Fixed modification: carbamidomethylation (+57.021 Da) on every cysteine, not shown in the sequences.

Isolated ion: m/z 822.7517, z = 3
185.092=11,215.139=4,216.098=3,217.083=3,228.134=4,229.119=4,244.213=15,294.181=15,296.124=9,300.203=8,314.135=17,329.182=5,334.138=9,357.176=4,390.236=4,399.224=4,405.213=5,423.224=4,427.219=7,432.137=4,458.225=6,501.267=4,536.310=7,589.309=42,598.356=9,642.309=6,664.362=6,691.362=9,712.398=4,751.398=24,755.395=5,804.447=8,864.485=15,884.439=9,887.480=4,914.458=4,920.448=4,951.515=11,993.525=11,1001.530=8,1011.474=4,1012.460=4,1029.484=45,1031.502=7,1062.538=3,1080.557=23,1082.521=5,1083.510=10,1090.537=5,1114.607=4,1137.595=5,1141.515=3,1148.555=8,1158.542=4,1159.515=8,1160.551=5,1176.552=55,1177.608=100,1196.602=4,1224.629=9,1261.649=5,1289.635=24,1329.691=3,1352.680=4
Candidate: KIDQLNSDDFIPSEISQLEFK
Posterior probability: 99%
Modifications: none
Explained intensity: 74%
Backbone bonds with an ion: 14 of 20
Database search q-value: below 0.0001
Protein: protein disulfide-isomerase (EHI_133970, C4M1M6)
Location: 291-311
Species: Entamoeba histolytica
Observed mass: 2465.233 Da
Stretches of unproven order: K1-L5, S7-D8, F20-K21
Assignments:
185.092=11 "int PS",215.139=4 "?",216.098=3 "int SQ",217.083=3 "int SE",228.134=4 "int LN",229.119=4 "int ID",244.213=15 "?",294.181=15 "y2",296.124=9 "int PSE-H2O",300.203=8 "?",314.135=17 "int PSE",329.182=5 "int ISQ",334.138=9 "?",357.176=4 "int IDQ",390.236=4 "?",399.224=4 "?",405.213=5 "y3-H2O",423.224=4 "y3",427.219=7 "int IPSE",432.137=4 "int NSDD",458.225=6 "int EISQ",501.267=4 "?",536.310=7 "y4",589.309=42 "y10^2",598.356=9 "b5",642.309=6 "int PSEISQ",664.362=6 "y5",691.362=9 "?",712.398=4 "b6",751.398=24 "y6",755.395=5 "?",804.447=8 "?",864.485=15 "y7",884.439=9 "?",887.480=4 "?",914.458=4 "b8",920.448=4 "?",951.515=11 "?",993.525=11 "y8",1001.530=8 "?",1011.474=4 "b9-H2O",1012.460=4 "b9-NH3",1029.484=45 "b9",1031.502=7 "?",1062.538=3 "y9-H2O",1080.557=23 "y9",1082.521=5 "?",1083.510=10 "?",1090.537=5 "?",1114.607=4 "?",1137.595=5 "?",1141.515=3 "?",1148.555=8 "a10",1158.542=4 "b10-H2O",1159.515=8 "?",1160.551=5 "?",1176.552=55 "b10",1177.608=100 "y10",1196.602=4 "?",1224.629=9 "?",1261.649=5 "a11",1289.635=24 "b11",1329.691=3 "?",1352.680=4 "?"

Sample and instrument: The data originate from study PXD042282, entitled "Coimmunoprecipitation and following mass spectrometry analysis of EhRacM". Sample: Entamoeba histolytica HM-1:IMSS. Conditions of this sample: strain: HM-1:IMSS; material: trophozoites; genotype: HA-EhRacM overexpression; treatment: DSP crosslinking; medium: BIS medium; extract: anti-HA co-immunoprecipitation eluate. The digestion used trypsin. Instrument of acquisition: Orbitrap Fusion Lumos.